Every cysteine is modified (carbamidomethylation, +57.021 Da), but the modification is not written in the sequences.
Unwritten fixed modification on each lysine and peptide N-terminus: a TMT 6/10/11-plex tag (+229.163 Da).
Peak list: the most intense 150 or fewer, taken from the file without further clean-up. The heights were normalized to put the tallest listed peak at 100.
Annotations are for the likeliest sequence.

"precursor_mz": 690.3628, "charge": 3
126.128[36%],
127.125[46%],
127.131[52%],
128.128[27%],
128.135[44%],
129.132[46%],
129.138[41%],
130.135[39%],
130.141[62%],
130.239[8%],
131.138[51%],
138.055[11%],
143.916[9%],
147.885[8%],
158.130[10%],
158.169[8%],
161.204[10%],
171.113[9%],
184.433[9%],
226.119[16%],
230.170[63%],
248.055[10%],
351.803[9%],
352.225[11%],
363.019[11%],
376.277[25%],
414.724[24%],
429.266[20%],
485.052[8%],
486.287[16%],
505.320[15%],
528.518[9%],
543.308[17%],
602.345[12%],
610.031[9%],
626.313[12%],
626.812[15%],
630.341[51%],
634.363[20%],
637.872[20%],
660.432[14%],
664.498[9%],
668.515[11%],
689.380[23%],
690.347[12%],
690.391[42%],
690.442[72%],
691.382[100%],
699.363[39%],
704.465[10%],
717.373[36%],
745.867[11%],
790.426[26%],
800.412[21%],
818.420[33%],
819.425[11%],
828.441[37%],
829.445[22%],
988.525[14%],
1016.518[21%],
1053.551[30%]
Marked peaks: 376.277 is y1 +K, 505.320 is y2 +E, 634.363 is y3 +E, 828.441 is y5 +HG, 414.724 is y5²⁺, 1053.551 is y7 +PQ, 429.266 is b3 +GAA, 486.287 is b4 +G, 543.308 is b5 +G, 630.341 is b6 +S, 717.373 is b7 +S, 818.420 is b8 +T, 1016.518 is b10 +PT, 699.363 is b7-H2O, 800.412 is b8-H2O, 602.345 is a6, 689.380 is a7, 790.426 is a8, 988.525 is a10, 226.119 is internal PQ, 230.170 is tag ion, 126.128 is reporter ion, 127.125 is reporter ion, 127.131 is reporter ion, 128.128 is reporter ion, 128.135 is reporter ion, 129.132 is reporter ion, 129.138 is reporter ion, 130.135 is reporter ion, 130.141 is reporter ion, 131.138 is reporter ion, 819.425 is b8 M+1, 829.445 is y5 M+1
Rank 1: GAAGGSSTPTPQHGEEK (confident, 99%)
Mods: only the fixed ones | Elemental formula: C81[13C]8H143N23[15N]2O31 | Calculated mass: 2068.0591 Da | Precursor mass error: +3.6 ppm | Matched intensity: 68% | Bond coverage: 11 of 16 | Organism: Mus musculus

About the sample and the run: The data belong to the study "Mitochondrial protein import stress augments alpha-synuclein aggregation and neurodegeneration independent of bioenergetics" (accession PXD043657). Taxon: Mus musculus. Sample details: material: spinal cord, Triton X-100 insoluble fraction; extract: 0.5% Triton X-100 insoluble fraction. Digestion of the proteins employed trypsin. Instrument | Orbitrap Fusion Lumos.